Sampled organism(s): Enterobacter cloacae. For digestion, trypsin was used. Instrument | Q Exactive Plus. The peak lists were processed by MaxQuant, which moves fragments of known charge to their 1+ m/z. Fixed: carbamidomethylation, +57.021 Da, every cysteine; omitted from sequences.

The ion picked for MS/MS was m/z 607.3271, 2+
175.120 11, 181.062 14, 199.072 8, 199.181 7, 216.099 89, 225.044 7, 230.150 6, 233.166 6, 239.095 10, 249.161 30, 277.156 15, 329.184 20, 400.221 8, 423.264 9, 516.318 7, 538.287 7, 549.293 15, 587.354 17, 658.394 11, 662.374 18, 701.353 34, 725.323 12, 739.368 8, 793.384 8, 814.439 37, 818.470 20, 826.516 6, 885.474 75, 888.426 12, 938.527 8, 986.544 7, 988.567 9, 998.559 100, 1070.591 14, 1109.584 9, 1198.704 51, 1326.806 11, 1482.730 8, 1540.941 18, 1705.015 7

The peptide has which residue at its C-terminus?
Lysine (K)

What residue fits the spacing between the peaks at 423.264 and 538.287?
Here the gap is 115.023, a match for aspartate (D) with its residue mass of 115.027.

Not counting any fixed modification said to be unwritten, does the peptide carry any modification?
Negative.

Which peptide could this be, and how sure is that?
SQLAIYDYIK 99%

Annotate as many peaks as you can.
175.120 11 ?, 181.062 14 ?, 199.072 8 b2-NH3, 199.181 7 ?, 216.099 89 b2, 225.044 7 ?, 230.150 6 ?, 233.166 6 ?, 239.095 10 ?, 249.161 30 internal-IY-CO, 277.156 15 internal-IY, 329.184 20 b3, 400.221 8 b4, 423.264 9 y3, 516.318 7 ?, 538.287 7 y4, 549.293 15 ?, 587.354 17 ?, 658.394 11 ?, 662.374 18 ?, 701.353 34 y5, 725.323 12 ?, 739.368 8 ?, 793.384 8 ?, 814.439 37 y6, 818.470 20 ?, 826.516 6 ?, 885.474 75 y7, 888.426 12 ?, 938.527 8 ?, 986.544 7 ?, 988.567 9 ?, 998.559 100 y8, 1070.591 14 ?, 1109.584 9 y9-NH3, 1198.704 51 ?, 1326.806 11 ?, 1482.730 8 ?, 1540.941 18 ?, 1705.015 7 ?

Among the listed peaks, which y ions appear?
y3, y4, y5, y6, y7 and y8.

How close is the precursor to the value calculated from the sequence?
The error is +0.5 ppm, given a calculated m/z of 607.3268.